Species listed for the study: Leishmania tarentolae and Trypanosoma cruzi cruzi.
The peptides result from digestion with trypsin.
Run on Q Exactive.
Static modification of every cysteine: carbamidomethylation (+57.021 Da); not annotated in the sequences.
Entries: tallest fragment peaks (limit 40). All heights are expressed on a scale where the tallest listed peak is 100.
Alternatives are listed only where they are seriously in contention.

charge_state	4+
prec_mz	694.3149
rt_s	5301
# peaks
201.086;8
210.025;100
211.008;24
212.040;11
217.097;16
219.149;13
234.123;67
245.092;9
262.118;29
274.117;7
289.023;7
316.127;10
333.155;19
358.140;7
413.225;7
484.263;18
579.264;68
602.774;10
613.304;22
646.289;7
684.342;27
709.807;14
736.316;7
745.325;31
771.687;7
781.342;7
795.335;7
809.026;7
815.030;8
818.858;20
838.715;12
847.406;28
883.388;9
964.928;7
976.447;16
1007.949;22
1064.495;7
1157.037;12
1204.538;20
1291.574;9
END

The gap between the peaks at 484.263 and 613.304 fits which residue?
Between the peaks lies a gap of 129.041, matching glutamate (E), for which the residue mass is 129.043.

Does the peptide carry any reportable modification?
No, none to report.

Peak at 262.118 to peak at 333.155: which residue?
Subtraction gives 71.037, which matches the residue mass of alanine (A) (71.037).

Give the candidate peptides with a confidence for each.
NFAEGGAISYHHAQSPMEYAEATHR (high, 99%)

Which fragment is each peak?
413.225 = y3, 484.263 = y4, 613.304 = y5, 684.342 = y6, 976.447 = y8, 1204.538 = y10, 602.774 = y10²⁺, 1291.574 = y11, 646.289 = y11²⁺, 1007.949 = y17²⁺, 1064.495 = y18²⁺, 1157.037 = y21²⁺, 771.687 = y21³⁺, 262.118 = b2, 333.155 = b3, 245.092 = b2-NH3, 316.127 = b3-NH3, 234.123 = a2, 201.086 = AE internal, 358.140 = PME internal